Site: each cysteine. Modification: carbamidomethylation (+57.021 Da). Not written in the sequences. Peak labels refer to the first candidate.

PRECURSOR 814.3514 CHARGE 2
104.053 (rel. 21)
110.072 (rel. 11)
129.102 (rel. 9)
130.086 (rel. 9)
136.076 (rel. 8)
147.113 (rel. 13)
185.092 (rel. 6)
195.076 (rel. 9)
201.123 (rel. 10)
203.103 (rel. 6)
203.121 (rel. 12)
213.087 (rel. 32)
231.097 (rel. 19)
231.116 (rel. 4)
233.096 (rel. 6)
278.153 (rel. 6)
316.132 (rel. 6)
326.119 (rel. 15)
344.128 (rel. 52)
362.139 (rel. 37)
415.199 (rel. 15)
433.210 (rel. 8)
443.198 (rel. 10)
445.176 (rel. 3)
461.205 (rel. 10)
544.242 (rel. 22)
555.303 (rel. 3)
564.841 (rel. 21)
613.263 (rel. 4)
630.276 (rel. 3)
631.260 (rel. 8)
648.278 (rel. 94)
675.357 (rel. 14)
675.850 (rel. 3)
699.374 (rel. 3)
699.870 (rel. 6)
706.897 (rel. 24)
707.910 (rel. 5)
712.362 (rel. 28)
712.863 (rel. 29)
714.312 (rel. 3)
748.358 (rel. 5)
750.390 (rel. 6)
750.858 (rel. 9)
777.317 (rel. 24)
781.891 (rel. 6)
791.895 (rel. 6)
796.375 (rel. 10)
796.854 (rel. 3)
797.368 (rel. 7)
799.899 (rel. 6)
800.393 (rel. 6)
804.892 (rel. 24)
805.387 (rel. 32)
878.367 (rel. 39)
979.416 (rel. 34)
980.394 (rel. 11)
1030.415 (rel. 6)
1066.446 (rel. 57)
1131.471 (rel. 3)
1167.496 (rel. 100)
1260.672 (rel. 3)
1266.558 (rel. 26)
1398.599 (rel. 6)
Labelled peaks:
648.278  y5
777.317  y6 +E
878.367  y7 +T
979.416  y8 +T
1066.446  y9 +S
1167.496  y10 +T
1266.558  y11 +V
231.097  b2 +ET
362.139  b3 +M
461.205  b4 +V
213.087  b2-H2O
344.128  b3-H2O
443.198  b4-H2O
544.242  b5-H2O
203.103  a2
433.210  a4
185.092  internal PS
201.123  internal VT
203.121  internal MV-CO
231.116  internal MV
233.096  internal TM
104.053  imm(M)
Hits:
1. ETMVTSTTEPSRCE: high, 99%
Elemental formula: C63H106N18O28S2; Calculated monoisotopic mass: 1626.6865 Da; Error: +1.0 ppm; Matched intensity: 61%; Protein: Glucosidase 2 subunit beta (PRKCSH, P14314); Location: 488-501; Organism: Homo sapiens

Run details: The origin of the sample is Homo sapiens. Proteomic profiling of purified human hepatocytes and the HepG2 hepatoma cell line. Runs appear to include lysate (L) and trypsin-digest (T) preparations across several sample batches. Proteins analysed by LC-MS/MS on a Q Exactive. Sample conditions: method: Q Exactive, LC-MS/MS. MS2 fragmentation method: HCD.